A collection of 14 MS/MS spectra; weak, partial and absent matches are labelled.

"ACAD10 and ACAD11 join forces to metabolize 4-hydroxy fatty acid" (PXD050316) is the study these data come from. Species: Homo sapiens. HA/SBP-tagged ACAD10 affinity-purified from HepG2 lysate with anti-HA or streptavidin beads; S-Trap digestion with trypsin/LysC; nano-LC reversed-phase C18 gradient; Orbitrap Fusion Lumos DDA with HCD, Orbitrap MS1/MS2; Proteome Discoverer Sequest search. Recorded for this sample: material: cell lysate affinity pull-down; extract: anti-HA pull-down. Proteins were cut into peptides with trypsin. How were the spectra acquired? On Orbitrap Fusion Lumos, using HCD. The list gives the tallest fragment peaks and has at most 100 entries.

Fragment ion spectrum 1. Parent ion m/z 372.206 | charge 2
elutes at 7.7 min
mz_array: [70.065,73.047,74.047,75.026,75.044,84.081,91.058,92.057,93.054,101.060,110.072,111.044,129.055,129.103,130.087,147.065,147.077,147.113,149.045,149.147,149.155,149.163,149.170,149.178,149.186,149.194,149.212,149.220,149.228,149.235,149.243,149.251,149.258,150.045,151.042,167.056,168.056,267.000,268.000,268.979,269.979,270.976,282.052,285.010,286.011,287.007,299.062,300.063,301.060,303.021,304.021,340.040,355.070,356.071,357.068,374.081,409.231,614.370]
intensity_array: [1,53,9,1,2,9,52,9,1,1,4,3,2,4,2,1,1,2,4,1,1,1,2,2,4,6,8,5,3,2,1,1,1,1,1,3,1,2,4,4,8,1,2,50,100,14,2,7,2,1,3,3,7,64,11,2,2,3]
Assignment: SSALHTK (prob. 60%); alternatively something unlisted (prob. 40%)
Annotated peaks: y1 (147.113), y1-H2O (129.103), y1-NH3 (130.087), a2 (147.077), imm K-NH3 (84.081), imm H (110.072)

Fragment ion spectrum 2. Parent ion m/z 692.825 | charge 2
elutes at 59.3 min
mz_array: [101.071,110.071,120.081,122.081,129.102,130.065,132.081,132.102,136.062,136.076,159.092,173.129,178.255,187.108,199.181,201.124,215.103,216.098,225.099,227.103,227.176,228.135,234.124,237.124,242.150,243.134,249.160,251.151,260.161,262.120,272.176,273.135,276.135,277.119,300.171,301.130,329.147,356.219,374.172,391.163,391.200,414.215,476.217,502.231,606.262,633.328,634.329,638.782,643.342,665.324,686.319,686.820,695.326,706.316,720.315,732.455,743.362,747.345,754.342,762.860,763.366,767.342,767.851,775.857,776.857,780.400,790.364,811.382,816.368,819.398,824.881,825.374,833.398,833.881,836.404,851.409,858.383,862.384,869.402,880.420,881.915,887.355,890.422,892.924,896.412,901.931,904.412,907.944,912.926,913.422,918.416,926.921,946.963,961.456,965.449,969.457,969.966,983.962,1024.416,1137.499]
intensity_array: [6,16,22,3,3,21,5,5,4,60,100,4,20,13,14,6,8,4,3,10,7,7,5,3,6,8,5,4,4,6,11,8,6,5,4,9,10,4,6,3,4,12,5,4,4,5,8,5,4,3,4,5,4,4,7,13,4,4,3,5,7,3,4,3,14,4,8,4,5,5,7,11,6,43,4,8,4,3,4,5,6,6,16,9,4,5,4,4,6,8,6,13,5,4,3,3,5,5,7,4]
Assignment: DVNFEFPEFQL (prob. 90%)
Mods: none; Formula: C66H89N13O20; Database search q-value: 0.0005; From protein: Small ribosomal subunit protein eS7 (RPS7, P62081)
Annotated peaks: y1 (132.102), y2 (260.161), y5 (633.328), y6 (780.400), b2 (215.103), b3 (329.147), b4 (476.217), y2-H2O (242.150), y2-NH3 (243.134), y6-NH3 (763.366), a2 (187.108), imm Q (101.071), imm F (120.081)

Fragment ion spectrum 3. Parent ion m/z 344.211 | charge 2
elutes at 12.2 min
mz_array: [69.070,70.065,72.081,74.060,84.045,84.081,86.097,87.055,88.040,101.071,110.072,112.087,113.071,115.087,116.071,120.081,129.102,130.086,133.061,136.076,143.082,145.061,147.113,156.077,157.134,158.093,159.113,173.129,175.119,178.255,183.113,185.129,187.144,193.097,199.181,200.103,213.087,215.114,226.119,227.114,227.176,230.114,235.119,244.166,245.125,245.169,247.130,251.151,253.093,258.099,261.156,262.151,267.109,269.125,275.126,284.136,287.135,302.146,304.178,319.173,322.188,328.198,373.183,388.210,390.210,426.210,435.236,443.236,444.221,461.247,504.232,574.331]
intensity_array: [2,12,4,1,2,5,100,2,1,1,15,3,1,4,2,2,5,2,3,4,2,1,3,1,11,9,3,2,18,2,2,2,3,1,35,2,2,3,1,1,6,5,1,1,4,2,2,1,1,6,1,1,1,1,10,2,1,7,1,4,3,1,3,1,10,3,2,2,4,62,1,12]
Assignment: IIAAGSR (prob. 98%)
Mods: none; Formula: C29H54N10O9; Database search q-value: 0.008
Annotated peaks: y1 (175.119), y2 (262.151), y3 (319.173), y4 (390.210), y5 (461.247), y6 (574.331), b2 (227.176), y1-NH3 (158.093), y2-NH3 (245.125), y3-NH3 (302.146), y4-NH3 (373.183), y5-H2O (443.236), y5-NH3 (444.221), a2 (199.181), AA-CO internal (115.087), AA internal (143.082), GS internal (145.061), IA-CO internal (157.134), IA internal (185.129), AAG internal (200.103), AAGS internal (287.135), imm L/I (86.097), imm R-NH3 (112.087)

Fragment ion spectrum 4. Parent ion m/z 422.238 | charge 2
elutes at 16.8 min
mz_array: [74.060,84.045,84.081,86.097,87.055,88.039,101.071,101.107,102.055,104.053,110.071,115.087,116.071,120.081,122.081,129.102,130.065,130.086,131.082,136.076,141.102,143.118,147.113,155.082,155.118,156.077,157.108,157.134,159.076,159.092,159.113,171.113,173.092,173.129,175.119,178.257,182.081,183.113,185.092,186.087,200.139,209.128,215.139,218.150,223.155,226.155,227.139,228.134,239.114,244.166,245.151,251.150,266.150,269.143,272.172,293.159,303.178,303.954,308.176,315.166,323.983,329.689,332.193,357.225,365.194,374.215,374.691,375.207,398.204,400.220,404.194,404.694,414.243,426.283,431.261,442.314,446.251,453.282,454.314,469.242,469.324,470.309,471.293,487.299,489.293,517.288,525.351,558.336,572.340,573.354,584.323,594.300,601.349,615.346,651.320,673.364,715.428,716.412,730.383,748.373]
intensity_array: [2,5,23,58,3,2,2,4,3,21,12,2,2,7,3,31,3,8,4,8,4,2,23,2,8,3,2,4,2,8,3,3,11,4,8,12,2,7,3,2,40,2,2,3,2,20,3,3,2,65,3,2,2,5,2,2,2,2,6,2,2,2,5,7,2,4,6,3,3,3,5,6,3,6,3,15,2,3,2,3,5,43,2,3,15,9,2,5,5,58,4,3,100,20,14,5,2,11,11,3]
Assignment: IGDAIAQR (prob. 90%)
Mods: none; Formula: C35H62N12O12; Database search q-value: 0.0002; From protein: Phospholipase D1 (PLD1, Q13393)
Annotated peaks: y1 (175.119), y2 (303.178), y3 (374.215), y4 (487.299), y5 (558.336), y6 (673.364), y7 (730.383), b2 (171.113), y1-H2O (157.108), a2 (143.118), imm Q-NH3 (84.045), imm L/I (86.097), imm D (88.039), imm Q (101.071)

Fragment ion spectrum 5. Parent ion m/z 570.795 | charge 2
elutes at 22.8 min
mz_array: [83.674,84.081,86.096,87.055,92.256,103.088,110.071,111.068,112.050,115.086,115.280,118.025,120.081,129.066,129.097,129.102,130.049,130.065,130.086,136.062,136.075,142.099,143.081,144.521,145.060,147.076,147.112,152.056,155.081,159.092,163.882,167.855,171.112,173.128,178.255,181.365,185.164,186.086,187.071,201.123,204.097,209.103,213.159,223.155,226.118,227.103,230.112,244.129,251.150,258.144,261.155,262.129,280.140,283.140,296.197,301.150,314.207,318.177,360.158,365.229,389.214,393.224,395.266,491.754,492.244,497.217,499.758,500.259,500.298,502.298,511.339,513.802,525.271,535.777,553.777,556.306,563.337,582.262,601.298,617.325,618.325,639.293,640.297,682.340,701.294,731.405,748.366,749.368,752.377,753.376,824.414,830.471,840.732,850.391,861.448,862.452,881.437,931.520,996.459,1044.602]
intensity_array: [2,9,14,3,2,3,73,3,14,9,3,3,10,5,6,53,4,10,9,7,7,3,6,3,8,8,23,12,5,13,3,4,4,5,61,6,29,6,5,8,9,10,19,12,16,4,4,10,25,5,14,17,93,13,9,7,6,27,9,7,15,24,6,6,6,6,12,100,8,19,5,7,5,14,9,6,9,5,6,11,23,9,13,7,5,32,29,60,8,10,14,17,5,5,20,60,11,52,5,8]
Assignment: AAHLMDLAGNK (prob. 99%)
Mods: none; Formula: C48H81N15O15S; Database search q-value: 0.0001; From protein: Acyl-CoA dehydrogenase family member 10 (ACAD10, Q6JQN1)
Annotated peaks: y1 (147.112), y2 (261.155), y3 (318.177), y4 (389.214), y5 (502.298), y6 (617.325), y7 (748.366), y8 (861.448), y9^2 (499.758), b2 (143.081), b3 (280.140), b4 (393.224), b6 (639.293), b7 (752.377), y1-H2O (129.102), y1-NH3 (130.086), y2-NH3 (244.129), y3-NH3 (301.150), b3-H2O (262.129), a2 (115.086), a4 (365.229), LMD internal (360.158), HLMD internal (497.217), imm K-NH3 (84.081), imm L/I (86.096), imm N (87.055), imm H (110.071)

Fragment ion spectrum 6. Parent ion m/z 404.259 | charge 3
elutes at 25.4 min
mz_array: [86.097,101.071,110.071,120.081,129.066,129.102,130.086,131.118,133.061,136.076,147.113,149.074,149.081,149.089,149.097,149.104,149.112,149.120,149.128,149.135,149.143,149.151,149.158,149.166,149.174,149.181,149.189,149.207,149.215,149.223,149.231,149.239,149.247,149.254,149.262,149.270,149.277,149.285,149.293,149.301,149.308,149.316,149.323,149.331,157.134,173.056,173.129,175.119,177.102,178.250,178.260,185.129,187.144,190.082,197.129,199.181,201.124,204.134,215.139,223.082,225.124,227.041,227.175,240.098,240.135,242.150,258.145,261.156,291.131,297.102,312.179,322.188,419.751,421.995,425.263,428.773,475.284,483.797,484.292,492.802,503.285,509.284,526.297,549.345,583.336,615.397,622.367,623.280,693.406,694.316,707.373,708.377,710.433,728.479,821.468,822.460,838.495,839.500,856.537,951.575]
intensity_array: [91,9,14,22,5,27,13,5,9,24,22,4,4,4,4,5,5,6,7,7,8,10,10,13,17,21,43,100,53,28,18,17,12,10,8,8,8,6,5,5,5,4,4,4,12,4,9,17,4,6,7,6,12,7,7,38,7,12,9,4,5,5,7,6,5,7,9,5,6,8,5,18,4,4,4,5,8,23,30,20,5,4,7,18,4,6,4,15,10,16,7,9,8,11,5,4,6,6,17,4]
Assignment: LLQQIRLAQK (prob. 99%)
Mods: none; Formula: C54H99N17O14; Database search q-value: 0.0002; From protein: Uncharacterized protein C11orf98 (C11orf98, E9PRG8)
Annotated peaks: y1 (147.113), y5 (615.397), y6 (728.479), y7 (856.537), y7^2 (428.773), y8^2 (492.802), y9^2 (549.345), b2 (227.175), y1-H2O (129.102), y1-NH3 (130.086), y2-NH3 (258.145), y8-NH3^2 (484.292), a2 (199.181), imm L/I (86.097), imm Q (101.071)

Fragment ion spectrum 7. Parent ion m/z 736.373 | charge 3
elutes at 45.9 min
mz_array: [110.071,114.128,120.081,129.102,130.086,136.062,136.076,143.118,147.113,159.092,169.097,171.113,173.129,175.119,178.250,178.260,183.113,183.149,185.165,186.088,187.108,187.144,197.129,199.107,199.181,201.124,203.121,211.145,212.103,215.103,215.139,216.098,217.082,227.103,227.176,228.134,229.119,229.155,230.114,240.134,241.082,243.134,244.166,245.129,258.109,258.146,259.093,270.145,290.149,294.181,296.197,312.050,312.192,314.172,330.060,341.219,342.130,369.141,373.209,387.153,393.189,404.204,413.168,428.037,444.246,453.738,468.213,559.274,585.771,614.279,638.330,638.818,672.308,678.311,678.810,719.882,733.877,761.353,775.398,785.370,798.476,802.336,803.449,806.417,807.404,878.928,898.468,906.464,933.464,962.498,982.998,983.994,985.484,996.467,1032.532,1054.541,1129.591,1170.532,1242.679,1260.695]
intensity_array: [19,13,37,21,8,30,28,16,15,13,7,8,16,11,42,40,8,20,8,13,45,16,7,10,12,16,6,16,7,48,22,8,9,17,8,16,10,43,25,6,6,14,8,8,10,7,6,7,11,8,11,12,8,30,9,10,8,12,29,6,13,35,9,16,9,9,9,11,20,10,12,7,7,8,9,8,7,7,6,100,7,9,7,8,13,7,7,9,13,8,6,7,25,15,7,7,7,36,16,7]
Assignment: EEQVQGPVELLSIPEDAPEK (prob. 99%)
Mods: none; Formula: C96H155N23O36; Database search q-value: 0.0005; From protein: ESF1 homolog (ESF1, Q9H501)
Annotated peaks: y1 (147.113), y3 (373.209), y3^2 (187.108), y4 (444.246), y5 (559.274), y7 (785.370), y7^2 (393.189), y9 (985.484), b2 (259.093), b3 (387.153), b5 (614.279), b9 (996.467), y1-H2O (129.102), y1-NH3 (130.086), y2-H2O (258.146), b2-H2O (241.082), b3-H2O (369.141), b4-H2O (468.213), PED internal (342.130), PEDA internal (413.168)

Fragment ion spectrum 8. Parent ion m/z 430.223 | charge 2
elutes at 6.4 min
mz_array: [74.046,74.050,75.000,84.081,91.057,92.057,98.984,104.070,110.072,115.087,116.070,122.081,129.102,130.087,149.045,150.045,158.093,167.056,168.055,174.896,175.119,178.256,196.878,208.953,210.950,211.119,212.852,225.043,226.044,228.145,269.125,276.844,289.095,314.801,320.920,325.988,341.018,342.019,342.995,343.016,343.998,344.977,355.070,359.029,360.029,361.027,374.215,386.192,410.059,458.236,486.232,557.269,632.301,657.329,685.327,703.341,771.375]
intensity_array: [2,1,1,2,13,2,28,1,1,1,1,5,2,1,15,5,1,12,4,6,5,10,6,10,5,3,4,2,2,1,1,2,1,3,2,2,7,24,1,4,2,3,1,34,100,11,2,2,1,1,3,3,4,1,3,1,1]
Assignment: AREEAQR (prob. 60%); alternatively something unlisted (prob. 40%)
Annotated peaks: y1 (175.119), y3 (374.215), y5 (632.301), b2 (228.145), b4 (486.232), b5 (557.269), b6 (685.327), y1-NH3 (158.093), y6-NH3 (771.375), y6-NH3^2 (386.192), b2-NH3 (211.119), a4 (458.236), a6 (657.329)

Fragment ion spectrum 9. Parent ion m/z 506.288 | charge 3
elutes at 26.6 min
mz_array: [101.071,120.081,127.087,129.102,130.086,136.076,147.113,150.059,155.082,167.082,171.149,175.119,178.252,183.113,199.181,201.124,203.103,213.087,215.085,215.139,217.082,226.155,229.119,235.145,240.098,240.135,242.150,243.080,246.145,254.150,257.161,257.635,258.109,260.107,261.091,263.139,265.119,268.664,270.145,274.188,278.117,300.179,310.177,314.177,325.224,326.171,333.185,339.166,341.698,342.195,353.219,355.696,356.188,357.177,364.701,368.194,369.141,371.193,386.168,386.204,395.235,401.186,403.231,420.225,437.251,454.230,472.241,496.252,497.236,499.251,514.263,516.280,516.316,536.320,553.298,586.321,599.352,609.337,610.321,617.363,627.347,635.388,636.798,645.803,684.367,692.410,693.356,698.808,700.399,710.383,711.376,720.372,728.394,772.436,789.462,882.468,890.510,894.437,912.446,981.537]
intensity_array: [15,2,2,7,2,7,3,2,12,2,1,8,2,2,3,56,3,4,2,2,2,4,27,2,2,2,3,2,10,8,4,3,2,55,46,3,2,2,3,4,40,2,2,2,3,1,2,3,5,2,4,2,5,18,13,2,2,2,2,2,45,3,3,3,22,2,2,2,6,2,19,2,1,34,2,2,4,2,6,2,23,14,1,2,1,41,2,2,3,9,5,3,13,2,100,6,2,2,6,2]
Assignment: KQEQLTPGVVYVR (prob. 99%)
Mods: none; Formula: C68H113N19O20; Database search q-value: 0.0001; From protein: MKI67 FHA domain-interacting nucleolar phosphoprotein (NIFK, Q9BYG3)
Annotated peaks: y1 (175.119), y2 (274.188), y3 (437.251), y4 (536.320), y4^2 (268.664), y5 (635.388), y6 (692.410), y7 (789.462), y7^2 (395.235), y8 (890.510), b2 (257.161), b3 (386.204), b4 (514.263), b4^2 (257.635), b5 (627.347), b5^2 (314.177), b6 (728.394), b6^2 (364.701), b8 (882.468), b9 (981.537), y3-NH3 (420.225), y7-NH3 (772.436), b2-NH3 (240.135), b2-H2O^2 (120.081), b3-H2O (368.194), b4-H2O (496.252), b4-NH3 (497.236), b5-H2O (609.337), b5-NH3 (610.321), b6-H2O (710.383), b6-H2O^2 (355.696), b6-NH3^2 (356.188), a5 (599.352), a6 (700.399), PG-CO internal (127.087), PG internal (155.082), LT internal (215.139), VY-CO internal (235.145), QE-H2O internal (240.098), QL internal (242.150), PGV internal (254.150), QE internal (258.109), VY internal (263.139), PGVV internal (353.219), EQL internal (371.193), QEQ internal (386.168), EQLT internal (472.241), QEQL internal (499.251), PGVVY internal (516.280), imm Q (101.071), imm Y (136.076)

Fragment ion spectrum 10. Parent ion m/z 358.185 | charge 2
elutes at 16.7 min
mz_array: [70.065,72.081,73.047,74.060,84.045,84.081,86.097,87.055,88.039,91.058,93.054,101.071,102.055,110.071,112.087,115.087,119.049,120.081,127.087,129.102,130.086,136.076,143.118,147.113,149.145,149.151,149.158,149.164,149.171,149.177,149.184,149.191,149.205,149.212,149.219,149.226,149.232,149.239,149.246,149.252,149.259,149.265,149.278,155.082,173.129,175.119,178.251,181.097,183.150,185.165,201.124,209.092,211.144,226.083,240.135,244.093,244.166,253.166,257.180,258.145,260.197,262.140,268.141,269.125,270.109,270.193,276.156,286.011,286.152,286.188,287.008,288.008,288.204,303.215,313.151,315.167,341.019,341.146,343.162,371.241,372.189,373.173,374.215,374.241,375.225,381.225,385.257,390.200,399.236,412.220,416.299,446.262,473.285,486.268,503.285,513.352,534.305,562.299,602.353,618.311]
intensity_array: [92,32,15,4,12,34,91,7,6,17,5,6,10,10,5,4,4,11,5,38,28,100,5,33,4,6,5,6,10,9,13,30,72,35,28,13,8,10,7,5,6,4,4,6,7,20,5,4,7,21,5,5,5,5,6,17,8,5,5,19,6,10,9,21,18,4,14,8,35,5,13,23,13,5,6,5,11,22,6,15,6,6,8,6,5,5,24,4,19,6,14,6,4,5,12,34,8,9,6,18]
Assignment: (pyro)-QTGAVEK (prob. 90%)
Mods: cyclisation to pyroglutamate on the N-terminus; Formula: C30H50N8O12; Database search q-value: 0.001; From protein: Metalloprotease TIKI1 (TRABD2A, Q86V40)
Annotated peaks: y1 (147.113), y2 (276.156), y3 (375.225), y4 (446.262), y5 (503.285), b3 (270.109), b4 (341.146), y1-H2O (129.102), y1-NH3 (130.086), y2-H2O (258.145), a1 (84.045), a4 (313.151), imm V (72.081), imm T (74.060), imm K-NH3 (84.081), imm Q (101.071), imm E (102.055)

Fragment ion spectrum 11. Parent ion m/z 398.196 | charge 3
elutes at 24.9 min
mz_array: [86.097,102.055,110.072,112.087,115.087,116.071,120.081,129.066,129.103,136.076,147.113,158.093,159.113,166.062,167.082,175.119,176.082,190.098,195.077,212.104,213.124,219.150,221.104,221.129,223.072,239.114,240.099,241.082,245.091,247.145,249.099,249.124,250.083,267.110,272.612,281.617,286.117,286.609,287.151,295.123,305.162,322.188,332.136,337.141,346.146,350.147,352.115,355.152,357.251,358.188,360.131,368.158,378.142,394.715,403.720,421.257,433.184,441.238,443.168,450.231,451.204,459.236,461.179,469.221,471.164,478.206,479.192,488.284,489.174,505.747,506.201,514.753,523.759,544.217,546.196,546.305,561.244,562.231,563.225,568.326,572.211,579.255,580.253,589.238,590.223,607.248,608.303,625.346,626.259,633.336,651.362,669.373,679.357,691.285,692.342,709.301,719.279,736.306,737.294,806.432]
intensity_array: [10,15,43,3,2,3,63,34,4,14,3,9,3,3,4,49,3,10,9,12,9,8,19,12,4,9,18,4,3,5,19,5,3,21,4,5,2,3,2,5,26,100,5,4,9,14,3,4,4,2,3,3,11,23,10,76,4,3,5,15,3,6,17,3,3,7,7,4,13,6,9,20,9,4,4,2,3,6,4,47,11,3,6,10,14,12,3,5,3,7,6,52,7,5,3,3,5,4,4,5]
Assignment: EQEHTFVFR (prob. 99%)
Mods: none; Formula: C54H77N15O16; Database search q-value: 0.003
Annotated peaks: y1 (175.119), y2 (322.188), y3 (421.257), y4 (568.326), y5 (669.373), y6 (806.432), y6^2 (403.720), y1-NH3 (158.093), y2-NH3 (305.162), y5-H2O (651.362), y6-H2O^2 (394.715), y7-H2O^2 (459.236), y8-NH3^2 (523.759), b2-H2O (240.099), b2-NH3 (241.082), b4-H2O (506.201), b5-H2O (607.248), a1 (102.055), FV-CO internal (219.150), HT-H2O internal (221.104), TF-CO internal (221.129), HT internal (239.114), FV internal (247.145), EH-H2O internal (249.099), TF internal (249.124), EH internal (267.110), EHT-H2O internal (350.147), EHT internal (368.158), imm H (110.072), imm R-NH3 (112.087), imm F (120.081)

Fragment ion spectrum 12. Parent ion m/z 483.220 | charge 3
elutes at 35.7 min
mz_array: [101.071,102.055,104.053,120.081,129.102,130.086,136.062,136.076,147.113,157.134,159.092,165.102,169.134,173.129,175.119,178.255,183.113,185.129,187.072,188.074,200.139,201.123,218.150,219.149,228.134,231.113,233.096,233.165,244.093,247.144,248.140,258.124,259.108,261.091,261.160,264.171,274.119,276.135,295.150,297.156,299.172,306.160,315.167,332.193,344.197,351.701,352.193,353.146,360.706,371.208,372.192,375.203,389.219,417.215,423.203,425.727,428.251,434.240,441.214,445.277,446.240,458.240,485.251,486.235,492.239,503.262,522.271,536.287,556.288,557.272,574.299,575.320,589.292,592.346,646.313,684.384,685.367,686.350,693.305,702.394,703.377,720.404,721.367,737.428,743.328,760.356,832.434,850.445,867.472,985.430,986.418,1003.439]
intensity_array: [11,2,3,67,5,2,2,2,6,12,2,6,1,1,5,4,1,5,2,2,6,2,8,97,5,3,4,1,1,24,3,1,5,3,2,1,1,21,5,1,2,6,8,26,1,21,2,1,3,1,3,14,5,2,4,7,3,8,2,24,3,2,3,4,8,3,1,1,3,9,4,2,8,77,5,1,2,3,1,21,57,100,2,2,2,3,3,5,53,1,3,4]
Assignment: ALMEGGENGPWMR (prob. 90%)
Mods: none; Formula: C61H94N18O19S2; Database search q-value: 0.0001; From protein: Acyl-CoA dehydrogenase family member 10 (ACAD10, Q6JQN1)
Annotated peaks: y1 (175.119), y2 (306.160), y3 (492.239), y4 (589.292), y4^2 (295.150), y5 (646.313), y6 (760.356), y9 (1003.439), b2 (185.129), y6-NH3 (743.328), y9-H2O (985.430), y9-NH3 (986.418), a2 (157.134), imm E (102.055), imm M (104.053), imm W (159.092)

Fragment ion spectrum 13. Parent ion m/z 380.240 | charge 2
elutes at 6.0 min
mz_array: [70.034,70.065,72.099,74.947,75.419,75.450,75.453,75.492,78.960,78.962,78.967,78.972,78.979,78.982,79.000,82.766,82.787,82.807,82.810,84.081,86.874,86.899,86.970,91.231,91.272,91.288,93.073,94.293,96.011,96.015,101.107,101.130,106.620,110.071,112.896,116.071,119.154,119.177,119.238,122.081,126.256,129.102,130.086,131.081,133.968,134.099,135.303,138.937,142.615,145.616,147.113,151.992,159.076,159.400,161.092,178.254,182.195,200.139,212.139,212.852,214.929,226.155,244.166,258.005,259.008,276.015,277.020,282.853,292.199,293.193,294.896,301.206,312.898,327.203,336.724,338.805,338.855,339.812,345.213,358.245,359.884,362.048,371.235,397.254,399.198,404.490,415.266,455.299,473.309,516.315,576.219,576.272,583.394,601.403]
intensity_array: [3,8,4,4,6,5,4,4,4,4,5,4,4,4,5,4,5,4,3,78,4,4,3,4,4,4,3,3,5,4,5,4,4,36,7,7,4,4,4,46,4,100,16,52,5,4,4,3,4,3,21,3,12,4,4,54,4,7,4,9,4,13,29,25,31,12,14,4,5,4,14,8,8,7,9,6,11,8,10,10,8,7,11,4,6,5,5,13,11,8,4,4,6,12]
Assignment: SAKKTPK (prob. 99%)
Mods: none; Formula: C33H62N10O10; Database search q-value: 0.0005
Annotated peaks: y1 (147.113), y2 (244.166), y3 (345.213), y4 (473.309), y5 (601.403), y5^2 (301.206), y6^2 (336.724), b2 (159.076), b4 (415.266), b5 (516.315), y1-H2O (129.102), y1-NH3 (130.086), y2-H2O (226.155), y3-H2O (327.203), y4-H2O (455.299), y5-H2O (583.394), y5-H2O^2 (292.199), b4-H2O (397.254), a2 (131.081), parent-H2O^2 (371.235), KKT internal (358.245), imm P (70.065), imm K-NH3 (84.081), imm K (101.107)

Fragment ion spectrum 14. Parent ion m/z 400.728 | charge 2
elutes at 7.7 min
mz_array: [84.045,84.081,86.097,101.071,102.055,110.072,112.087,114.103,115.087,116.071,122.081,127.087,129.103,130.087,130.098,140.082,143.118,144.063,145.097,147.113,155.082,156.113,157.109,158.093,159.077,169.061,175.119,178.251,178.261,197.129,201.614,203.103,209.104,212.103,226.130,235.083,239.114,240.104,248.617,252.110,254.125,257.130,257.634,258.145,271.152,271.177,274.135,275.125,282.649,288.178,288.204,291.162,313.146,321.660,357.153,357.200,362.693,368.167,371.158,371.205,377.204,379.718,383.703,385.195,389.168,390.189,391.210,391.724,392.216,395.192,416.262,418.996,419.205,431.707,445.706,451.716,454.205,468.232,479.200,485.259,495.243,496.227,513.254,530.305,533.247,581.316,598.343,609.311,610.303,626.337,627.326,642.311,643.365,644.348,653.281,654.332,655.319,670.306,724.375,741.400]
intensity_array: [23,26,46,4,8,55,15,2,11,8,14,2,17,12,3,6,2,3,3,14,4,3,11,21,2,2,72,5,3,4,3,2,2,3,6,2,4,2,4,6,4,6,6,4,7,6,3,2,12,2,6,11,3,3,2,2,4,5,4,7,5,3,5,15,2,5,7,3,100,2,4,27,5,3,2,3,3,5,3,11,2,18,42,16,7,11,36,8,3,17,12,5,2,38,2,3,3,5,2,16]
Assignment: RGGGGGAIR (prob. 60%); alternatively GRGGGGAIR (prob. 10%); alternatively something unlisted (prob. 30%)
Two adjacent residues could be the other way round.
Annotated peaks (first sequence): y1 (175.119), y2 (288.204), y4 (416.262), y6 (530.305), y8 (644.348), b3 (271.152), b5 (385.195), b7 (513.254), b7^2 (257.130), b8 (626.337), y1-H2O (157.109), y1-NH3 (158.093), y2-NH3 (271.177), y8-NH3 (627.326), b3-NH3 (254.125), b5-NH3 (368.167), b7-H2O (495.243), b7-NH3 (496.227), b7-NH3^2 (248.617), b8-NH3 (609.311), a5 (357.200), a7 (485.259), a8 (598.343), parent-H2O^2 (391.724), parent-NH3^2 (392.216), imm L/I (86.097), imm R-NH3 (112.087)